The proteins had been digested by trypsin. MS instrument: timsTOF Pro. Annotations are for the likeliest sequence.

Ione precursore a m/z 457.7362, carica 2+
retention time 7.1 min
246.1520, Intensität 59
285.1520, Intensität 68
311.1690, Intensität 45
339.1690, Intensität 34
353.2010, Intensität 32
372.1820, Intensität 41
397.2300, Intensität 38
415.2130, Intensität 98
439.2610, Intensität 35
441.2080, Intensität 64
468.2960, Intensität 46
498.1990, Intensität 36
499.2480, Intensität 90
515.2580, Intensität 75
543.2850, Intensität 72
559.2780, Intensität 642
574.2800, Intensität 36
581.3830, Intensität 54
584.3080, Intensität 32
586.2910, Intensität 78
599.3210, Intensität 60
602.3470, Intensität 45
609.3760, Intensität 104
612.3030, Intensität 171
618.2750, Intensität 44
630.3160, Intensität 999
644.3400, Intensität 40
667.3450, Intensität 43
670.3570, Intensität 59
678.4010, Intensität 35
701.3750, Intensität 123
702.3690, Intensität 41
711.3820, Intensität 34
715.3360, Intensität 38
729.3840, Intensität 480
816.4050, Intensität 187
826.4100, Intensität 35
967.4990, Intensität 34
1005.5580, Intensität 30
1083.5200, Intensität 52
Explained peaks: 246.1520 y2 +AR; 559.2780 y5 +TPD; 630.3160 y6 +A; 729.3840 y7 +V; 285.1520 b3 +ANV; 441.2080 y4-17; 612.3030 y6-18; 711.3820 y7-18; 826.4100 y8-17; 339.1690 b4-17
Candidate: ANVATPDAR - confident, 98%
Modified residues: none; Error: -4.3 ppm; Matched intensity: 60%; Bonds covered: 4 of 8; Cleavage: one end was not made by the enzyme; Order taken from the database: A1-N2, T5-D7, A8-R9